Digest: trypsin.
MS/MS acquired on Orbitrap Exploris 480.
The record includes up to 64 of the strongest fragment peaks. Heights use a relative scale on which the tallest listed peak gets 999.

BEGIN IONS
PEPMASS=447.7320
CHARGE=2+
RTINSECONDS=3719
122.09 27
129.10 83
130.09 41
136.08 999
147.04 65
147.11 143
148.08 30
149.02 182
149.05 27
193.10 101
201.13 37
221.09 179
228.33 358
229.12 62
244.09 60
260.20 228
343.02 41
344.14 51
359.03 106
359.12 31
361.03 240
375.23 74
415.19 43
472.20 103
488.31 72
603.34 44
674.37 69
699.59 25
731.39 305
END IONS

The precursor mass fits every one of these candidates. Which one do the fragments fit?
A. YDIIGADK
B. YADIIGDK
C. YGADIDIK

Best fit: C
Count of matched b and y ions: 2 for A, 2 for B and 8 for C.

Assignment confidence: near certain, 99%
Annotated peaks: 147.11 [y1 +K] | 260.20 [y2 +I] | 375.23 [y3 +D] | 488.31 [y4 +I] | 603.34 [y5 +D] | 674.37 [y6 +A] | 731.39 [y7 +G] | 221.09 [b2 +YG] | 129.10 [y1-H2O] | 130.09 [y1-NH3] | 193.10 [a2] | 201.13 [internal DI-CO] | 229.12 [internal DI] | 244.09 [internal GAD] | 344.14 [internal DID] | 415.19 [internal ADID] | 136.08 [Imm-Y]